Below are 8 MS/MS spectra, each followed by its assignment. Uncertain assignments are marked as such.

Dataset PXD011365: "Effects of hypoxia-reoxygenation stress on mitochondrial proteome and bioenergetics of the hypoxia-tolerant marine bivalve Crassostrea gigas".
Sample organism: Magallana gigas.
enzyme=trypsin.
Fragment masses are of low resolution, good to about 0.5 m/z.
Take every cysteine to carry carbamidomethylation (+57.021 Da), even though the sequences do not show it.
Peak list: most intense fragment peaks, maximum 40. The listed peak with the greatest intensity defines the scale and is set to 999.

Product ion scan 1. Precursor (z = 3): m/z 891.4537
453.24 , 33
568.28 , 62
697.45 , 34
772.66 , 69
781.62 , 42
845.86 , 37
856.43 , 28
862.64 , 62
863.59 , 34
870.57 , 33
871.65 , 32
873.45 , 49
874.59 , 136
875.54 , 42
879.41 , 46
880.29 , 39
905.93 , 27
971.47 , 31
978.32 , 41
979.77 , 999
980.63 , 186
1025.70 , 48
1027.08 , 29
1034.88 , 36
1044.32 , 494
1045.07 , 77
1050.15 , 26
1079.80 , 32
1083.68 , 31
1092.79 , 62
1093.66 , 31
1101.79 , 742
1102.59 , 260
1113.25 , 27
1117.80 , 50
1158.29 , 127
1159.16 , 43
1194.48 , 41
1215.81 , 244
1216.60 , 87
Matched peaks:
m/z 874.59: y15++
m/z 979.77: y17++ +PL
m/z 1044.32: y18++ +E
m/z 1101.79: y19++ +D
m/z 1158.29: y20++ +L
m/z 1215.81: y21++ +D
m/z 453.24: b4-H2O
m/z 568.28: b5-H2O
Best hit: ELDLDEPLGELELIEKLEMMANK [0.90]
Formula: C116H194N26O41S2
Calculated mass: 2671.3336 Da
Residues whose order the peaks leave open: E1-L2, P7-L8, G9-K23

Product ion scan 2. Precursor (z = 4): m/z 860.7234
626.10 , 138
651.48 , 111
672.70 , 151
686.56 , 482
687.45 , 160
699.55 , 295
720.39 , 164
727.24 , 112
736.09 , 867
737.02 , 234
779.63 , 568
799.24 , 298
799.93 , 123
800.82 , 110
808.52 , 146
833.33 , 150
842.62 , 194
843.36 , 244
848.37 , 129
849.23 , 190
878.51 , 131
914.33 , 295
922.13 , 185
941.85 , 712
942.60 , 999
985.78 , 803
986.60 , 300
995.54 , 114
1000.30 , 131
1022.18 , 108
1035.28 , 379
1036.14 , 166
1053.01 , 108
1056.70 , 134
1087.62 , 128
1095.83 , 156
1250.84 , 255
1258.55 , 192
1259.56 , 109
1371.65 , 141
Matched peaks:
m/z 699.55: y6
m/z 1250.84: y11
m/z 626.10: y11++
m/z 985.78: y18++
m/z 1035.28: y19++ +V
m/z 1258.55: b12
m/z 686.56: b13++ +I
m/z 736.09: b14++ +V
m/z 779.63: b15++ +S
m/z 922.13: b18++ +GID
m/z 1022.18: b20++ +AE
m/z 1095.83: b21++ +F
m/z 843.36: b8-NH3
m/z 941.85: y8 or y17++
m/z 1371.65: b13 or b26++
m/z 1259.56: b12 13C
Best hit: VVVDGFDQIIDGIVSGIDAEFPIVIELQAIVR [0.60]

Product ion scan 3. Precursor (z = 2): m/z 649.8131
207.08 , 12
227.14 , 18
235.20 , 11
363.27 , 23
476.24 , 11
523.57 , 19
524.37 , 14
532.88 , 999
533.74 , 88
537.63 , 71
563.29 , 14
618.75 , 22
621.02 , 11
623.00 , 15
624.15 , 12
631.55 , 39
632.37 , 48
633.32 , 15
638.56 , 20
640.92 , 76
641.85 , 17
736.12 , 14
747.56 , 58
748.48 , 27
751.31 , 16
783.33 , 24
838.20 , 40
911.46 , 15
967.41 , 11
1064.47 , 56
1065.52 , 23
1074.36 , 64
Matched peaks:
m/z 363.27: y3 +TSR
m/z 476.24: y4 +I
m/z 563.29: y5 +S
m/z 1064.47: y10
m/z 532.88: y10++
m/z 632.37: y6-H2O
m/z 207.08: a2
m/z 640.92: precursor-H2O++
m/z 1065.52: y10 13C
Best hit: SFPESTSSITSR [0.99]
Formula: C54H87N15O22
Calculated mass: 1297.6150 Da
Residues whose order the peaks leave open: S1-F2, P3-S7, T10-R12

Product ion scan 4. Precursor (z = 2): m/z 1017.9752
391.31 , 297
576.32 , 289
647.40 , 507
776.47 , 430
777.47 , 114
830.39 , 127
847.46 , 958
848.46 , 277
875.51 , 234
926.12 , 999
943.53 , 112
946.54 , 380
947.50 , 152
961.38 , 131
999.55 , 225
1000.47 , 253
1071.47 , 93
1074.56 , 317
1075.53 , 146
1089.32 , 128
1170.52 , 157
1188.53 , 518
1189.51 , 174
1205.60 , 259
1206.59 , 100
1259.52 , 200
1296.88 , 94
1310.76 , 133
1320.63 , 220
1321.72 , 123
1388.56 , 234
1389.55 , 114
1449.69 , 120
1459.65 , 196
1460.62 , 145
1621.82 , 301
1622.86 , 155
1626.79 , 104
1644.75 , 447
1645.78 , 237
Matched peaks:
m/z 391.31: y3 +PFK
m/z 576.32: y5 +GQ
m/z 647.40: y6 +A
m/z 776.47: y7 +E
m/z 847.46: y8 +A
m/z 946.54: y9 +V
m/z 1074.56: y10 +Q
m/z 1205.60: y11 +M
m/z 1320.63: y12 +D
m/z 1449.69: y13 +E
m/z 1621.82: y15 +GD
m/z 875.51: y16++ +Q
m/z 926.12: y17++ +T
m/z 830.39: b8
m/z 961.38: b9 +M
m/z 1089.32: b10 +Q
m/z 1188.53: b11 +V
m/z 1259.52: b12 +A
m/z 1388.56: b13 +E
m/z 1459.65: b14 +A
m/z 1644.75: b16 +GQ
m/z 1071.47: b10-H2O
m/z 1170.52: b11-H2O
m/z 1626.79: b16-H2O
m/z 777.47: y7 13C
m/z 848.46: y8 13C
m/z 947.50: y9 13C
m/z 1075.53: y10 13C
m/z 1189.51: b11 13C
m/z 1206.59: y11 13C
m/z 1321.72: y12 13C
m/z 1389.55: b13 13C
m/z 1460.62: b14 13C
m/z 1622.86: y15 13C
m/z 1645.78: b16 13C
Best hit: AITQGDEDMQVAEAGQPFK [0.99]
Formula: C86H135N23O32S
Calculated mass: 2033.9364 Da
Residues whose order the peaks leave open: A1-I2, G5-D6, G15-Q16, P17-K19

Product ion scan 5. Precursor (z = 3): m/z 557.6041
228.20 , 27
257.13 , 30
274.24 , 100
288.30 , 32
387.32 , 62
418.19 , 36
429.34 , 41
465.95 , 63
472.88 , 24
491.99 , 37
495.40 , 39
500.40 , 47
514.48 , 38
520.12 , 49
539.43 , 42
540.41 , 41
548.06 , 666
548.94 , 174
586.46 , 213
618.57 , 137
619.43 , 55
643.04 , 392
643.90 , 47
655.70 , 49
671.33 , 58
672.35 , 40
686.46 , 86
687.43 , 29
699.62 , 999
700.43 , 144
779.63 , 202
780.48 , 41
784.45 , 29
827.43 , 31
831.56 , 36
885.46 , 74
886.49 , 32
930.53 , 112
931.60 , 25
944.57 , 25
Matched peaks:
m/z 586.46: y10++
m/z 643.04: y11++ +L
m/z 699.62: y12++ +I
m/z 779.63: y13++ +C
m/z 274.24: b2 +IC
m/z 387.32: b3 +I
m/z 539.43: b5-H2O
Best hit: ICILGDQIHCDQAK [0.90]
Formula: C69H115N21O23S2
Calculated mass: 1669.7916 Da
Residues whose order the peaks leave open: G5-K14

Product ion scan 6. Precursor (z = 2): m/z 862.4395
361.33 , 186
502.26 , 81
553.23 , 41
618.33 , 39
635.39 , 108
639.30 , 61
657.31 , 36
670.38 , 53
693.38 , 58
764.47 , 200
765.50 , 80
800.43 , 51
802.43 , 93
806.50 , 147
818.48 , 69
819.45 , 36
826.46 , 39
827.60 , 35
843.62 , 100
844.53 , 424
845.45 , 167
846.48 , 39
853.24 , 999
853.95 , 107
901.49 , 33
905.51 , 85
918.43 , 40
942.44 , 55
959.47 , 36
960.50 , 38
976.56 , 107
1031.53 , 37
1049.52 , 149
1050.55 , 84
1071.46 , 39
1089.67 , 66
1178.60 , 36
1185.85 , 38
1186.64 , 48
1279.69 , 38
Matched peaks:
m/z 693.38: y6
m/z 806.50: y7 +L
m/z 905.51: y8 +V
m/z 976.56: y9 +A
m/z 1089.67: y10 +L
m/z 635.39: b5
m/z 819.45: b7 +LA
m/z 918.43: b8 +V
m/z 1031.53: b9 +L
m/z 959.47: y9-NH3
m/z 618.33: b5-NH3
m/z 802.43: b7-NH3
m/z 901.49: b8-NH3
m/z 853.24: precursor-H2O++
Best hit: QVEDYLAVLQTTESK [0.90]
Formula: C75H122N18O28
Calculated mass: 1722.8676 Da
Residues whose order the peaks leave open: Q1-Y5, Q10-K15

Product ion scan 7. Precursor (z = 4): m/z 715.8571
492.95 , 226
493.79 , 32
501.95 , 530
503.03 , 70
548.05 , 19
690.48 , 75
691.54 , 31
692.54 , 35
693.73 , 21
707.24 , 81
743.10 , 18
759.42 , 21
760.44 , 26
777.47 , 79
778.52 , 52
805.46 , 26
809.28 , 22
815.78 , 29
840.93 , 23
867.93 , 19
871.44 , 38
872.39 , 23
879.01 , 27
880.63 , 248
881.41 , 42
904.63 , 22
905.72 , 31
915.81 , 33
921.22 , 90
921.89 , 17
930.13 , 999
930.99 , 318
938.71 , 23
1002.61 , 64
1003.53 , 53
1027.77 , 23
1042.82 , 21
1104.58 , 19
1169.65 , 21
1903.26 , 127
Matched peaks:
m/z 690.48: y6
m/z 777.47: y7 +S
m/z 501.95: y9++ +PQ
m/z 880.63: b14++
m/z 930.13: b15++ +V
m/z 1042.82: b17++ +PQ
m/z 760.44: y7-NH3
m/z 492.95: y9-H2O++
m/z 871.44: b14-H2O++
m/z 921.22: y16++ or b15-H2O++
m/z 691.54: y6 13C
Best hit: EVIHYNYTHWPDFGVPQSPSVFLK [0.90]
Formula: C137H190N32O36
Calculated mass: 2859.4021 Da
Residues whose order the peaks leave open: E1-G14, P16-Q17, P19-K24

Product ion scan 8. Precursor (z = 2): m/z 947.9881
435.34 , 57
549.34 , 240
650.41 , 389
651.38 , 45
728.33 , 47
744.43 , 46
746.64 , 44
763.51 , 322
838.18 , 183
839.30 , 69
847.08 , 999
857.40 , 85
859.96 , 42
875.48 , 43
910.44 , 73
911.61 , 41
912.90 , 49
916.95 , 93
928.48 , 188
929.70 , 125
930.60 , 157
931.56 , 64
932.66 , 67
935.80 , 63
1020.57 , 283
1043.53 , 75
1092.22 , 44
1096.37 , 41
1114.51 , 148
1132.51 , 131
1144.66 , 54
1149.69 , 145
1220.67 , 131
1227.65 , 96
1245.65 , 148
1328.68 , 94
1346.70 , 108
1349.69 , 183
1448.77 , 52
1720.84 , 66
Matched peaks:
m/z 435.34: y3 +FLR
m/z 549.34: y4 +N
m/z 650.41: y5 +T
m/z 763.51: y6 +L
m/z 1020.57: y8 +AW
m/z 1149.69: y9 +E
m/z 1220.67: y10 +A
m/z 1349.69: y11 +E
m/z 1448.77: y12 +V
m/z 847.08: y14++ +PF
m/z 875.48: b8
m/z 1132.51: b10 +AW
m/z 1245.65: b11 +L
m/z 1346.70: b12 +T
m/z 1720.84: b15 +NFL
m/z 932.66: y7-NH3
m/z 838.18: y14-H2O++
m/z 728.33: b7-H2O
m/z 857.40: b8-H2O
m/z 928.48: b9-H2O
m/z 1114.51: b10-H2O
m/z 1227.65: b11-H2O
m/z 1328.68: b12-H2O
m/z 651.38: y5 13C
Best hit: TTPFVEAEAWLTNFLR [0.99]
Formula: C89H131N21O25
Calculated mass: 1893.9625 Da
Residues whose order the peaks leave open: P3-F4, A9-W10, F14-L15